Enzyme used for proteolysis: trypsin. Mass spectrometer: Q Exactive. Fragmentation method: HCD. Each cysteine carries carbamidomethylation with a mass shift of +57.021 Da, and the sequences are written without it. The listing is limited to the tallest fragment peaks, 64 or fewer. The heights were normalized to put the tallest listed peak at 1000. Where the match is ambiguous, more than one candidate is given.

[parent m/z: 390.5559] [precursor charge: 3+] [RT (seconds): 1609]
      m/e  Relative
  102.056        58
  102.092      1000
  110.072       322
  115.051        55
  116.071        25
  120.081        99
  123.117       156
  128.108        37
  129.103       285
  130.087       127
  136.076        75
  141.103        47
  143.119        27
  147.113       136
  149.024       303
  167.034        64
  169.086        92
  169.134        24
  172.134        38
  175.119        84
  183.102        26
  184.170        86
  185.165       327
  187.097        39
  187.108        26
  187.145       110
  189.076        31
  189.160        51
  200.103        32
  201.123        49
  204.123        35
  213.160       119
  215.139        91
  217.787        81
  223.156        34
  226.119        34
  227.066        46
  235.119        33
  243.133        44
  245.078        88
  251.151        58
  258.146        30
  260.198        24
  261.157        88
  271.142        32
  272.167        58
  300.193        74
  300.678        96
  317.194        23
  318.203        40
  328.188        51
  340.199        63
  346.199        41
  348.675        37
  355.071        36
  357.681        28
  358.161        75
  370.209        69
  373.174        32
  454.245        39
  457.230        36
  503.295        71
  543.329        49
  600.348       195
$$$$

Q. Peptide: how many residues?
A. 9 residues.

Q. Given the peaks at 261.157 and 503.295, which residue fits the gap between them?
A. The interval measures 242.138 and matches lysine (K) with a diglycine remnant of ubiquitin, residue mass 242.138.

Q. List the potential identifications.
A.
#1 VIEDLPK[GG]NK [0.99]

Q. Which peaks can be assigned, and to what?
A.
102.06,imm(E)
129.10,y1-H2O
130.09,y1-NH3
147.11,y1
185.17,a2
213.16,b2
261.16,y2
300.68,y4^2
358.16,int(IED)
454.25,int(PK[GG]N)
457.23,b4
503.30,y3
600.35,y4

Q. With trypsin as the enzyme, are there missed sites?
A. There are none.

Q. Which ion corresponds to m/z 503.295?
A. m/z 503.295: y3, the last 3 residues (KNK), charge 1+.

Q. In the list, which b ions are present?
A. b2 and b4.